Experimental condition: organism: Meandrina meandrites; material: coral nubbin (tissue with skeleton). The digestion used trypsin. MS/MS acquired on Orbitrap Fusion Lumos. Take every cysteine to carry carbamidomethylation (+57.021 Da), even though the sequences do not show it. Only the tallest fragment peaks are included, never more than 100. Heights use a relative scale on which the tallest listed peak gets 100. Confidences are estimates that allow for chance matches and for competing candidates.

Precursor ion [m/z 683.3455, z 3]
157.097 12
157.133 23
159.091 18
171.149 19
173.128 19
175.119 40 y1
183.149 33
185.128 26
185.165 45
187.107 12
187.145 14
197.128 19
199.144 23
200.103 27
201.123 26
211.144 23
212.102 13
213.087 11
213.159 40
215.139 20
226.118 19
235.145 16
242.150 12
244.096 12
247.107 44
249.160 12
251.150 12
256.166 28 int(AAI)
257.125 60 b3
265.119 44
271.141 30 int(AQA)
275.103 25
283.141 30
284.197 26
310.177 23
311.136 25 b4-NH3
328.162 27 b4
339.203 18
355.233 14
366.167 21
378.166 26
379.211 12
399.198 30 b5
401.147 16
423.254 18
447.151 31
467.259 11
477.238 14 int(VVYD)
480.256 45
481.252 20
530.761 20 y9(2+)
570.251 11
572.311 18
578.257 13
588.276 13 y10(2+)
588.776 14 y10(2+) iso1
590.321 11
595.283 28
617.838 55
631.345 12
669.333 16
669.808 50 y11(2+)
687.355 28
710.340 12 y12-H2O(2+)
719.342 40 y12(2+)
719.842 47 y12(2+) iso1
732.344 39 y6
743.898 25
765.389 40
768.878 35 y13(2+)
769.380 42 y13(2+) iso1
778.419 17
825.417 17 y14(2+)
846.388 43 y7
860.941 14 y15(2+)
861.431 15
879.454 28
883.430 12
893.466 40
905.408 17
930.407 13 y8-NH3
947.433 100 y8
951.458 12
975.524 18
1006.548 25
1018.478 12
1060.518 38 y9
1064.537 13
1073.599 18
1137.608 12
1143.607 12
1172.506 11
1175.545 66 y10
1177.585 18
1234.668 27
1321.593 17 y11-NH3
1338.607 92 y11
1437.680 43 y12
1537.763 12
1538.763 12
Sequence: GAQAAIVVYDITNTDTFAR, carrying a sodium ion in place of a proton (+21.982 Da) at an undetermined site [90%]